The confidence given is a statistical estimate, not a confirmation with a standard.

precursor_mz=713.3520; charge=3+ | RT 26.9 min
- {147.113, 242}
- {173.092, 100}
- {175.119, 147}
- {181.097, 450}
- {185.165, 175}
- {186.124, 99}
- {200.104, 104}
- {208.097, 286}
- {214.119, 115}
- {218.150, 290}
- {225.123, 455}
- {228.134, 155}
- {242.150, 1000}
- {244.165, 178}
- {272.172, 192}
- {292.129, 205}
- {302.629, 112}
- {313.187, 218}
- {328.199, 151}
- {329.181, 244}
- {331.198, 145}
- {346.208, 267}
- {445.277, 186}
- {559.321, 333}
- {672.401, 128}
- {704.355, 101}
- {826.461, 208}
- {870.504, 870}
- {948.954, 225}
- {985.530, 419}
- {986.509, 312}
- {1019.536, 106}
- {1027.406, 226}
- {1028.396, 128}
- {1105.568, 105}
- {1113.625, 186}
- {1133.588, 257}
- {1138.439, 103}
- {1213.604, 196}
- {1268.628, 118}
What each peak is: 147.11 [y1+ +K], 218.15 [y2+ +A], 346.21 [y3+ +Q], 445.28 [y4+ +V], 559.32 [y5+ +N], 672.40 [y6+ +I], 870.50 [y8+ +PT], 985.53 [y9+ +D], 1113.63 [y10+ +K], 948.95 [y17++], 242.15 [b2+ +LQ], 313.19 [b3+ +A], 328.20 [y3-H2O+], 329.18 [y3-NH3+], 225.12 [b2-NH3+], 173.09 [internal-AT], 186.12 [internal-NV-CO], 200.10 [internal-QA], 214.12 [internal-NV], 228.13 [internal-IN]
Best candidate: LQATMDDSYKDPTINVQAK
ID confidence: 0.99
Not ruled out: nothing close
Precursor error: -0.9 ppm; Protein: Spectrin alpha actinin (EmuJ_000151600, A0A087VZH0); Position in protein: 1532-1550; Protein's organism: Echinococcus multilocularis; Measured neutral mass: 2137.034 Da; Order taken from the database: L1-Q2, T4-Y9, P12-T13

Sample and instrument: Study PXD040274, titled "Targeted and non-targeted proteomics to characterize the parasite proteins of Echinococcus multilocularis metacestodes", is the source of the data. Species of origin: Echinococcus multilocularis. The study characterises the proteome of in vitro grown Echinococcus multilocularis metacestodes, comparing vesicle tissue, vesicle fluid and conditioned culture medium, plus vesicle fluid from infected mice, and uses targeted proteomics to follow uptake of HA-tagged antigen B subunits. Conditions of this sample: material: metacestode vesicle tissue; method: nanoLC C18, Q Exactive, data-dependent label-free. Protein cleavage by trypsin. Ions fragmented via HCD.